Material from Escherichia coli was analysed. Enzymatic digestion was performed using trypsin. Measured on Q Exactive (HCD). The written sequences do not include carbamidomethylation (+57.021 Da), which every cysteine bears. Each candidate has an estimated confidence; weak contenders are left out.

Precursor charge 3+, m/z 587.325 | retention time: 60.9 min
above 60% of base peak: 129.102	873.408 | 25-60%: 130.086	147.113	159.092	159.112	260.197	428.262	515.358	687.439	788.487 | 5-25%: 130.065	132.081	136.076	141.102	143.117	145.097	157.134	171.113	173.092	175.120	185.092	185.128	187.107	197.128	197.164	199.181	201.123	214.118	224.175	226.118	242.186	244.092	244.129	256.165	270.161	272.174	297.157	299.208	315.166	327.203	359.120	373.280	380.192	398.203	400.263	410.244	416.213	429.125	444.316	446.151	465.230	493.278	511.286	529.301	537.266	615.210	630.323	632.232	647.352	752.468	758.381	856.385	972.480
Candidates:
1) KLWSDQDVTTAAALLK | very strong, 99%
Modifications: none
Elemental formula: C79H130N20O25
Intensity explained: 69%
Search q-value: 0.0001
Source protein: Protein HemX (hemX, P09127)
Residues: 148-163
Species: Escherichia coli
Precursor neutral mass: 1758.953 Da
Stretches of unproven order: K1-L2, S4-D5, T10-A11
Assignments:
y1-H2O: 129.102
b7: 873.408
y8: 788.487
immonium W: 159.092
y7: 687.439
y1: 147.113
b3: 428.262
y2: 260.197
y1-NH3: 130.086
y5: 515.358
y3: 373.280
b5: 630.323
int(TAAA): 315.166
int(SDQD): 446.151
int(AAA): 214.118
int(DQ): 244.092
y4: 444.316
int(AAL): 256.165
int(TAA): 244.129
b2: 242.186
y10-NH3^2+: 493.278
int(VT): 201.123
int(AAAL): 327.203
int(TA-CO): 145.097
int(TA): 173.092
b6: 758.381
b7-NH3: 856.385
b8: 972.480
int(AL): 185.128
int(DQD): 359.120
int(AL-CO): 157.134
b9^2+: 537.266
int(TAA-H2O): 226.118
b2-H2O: 224.175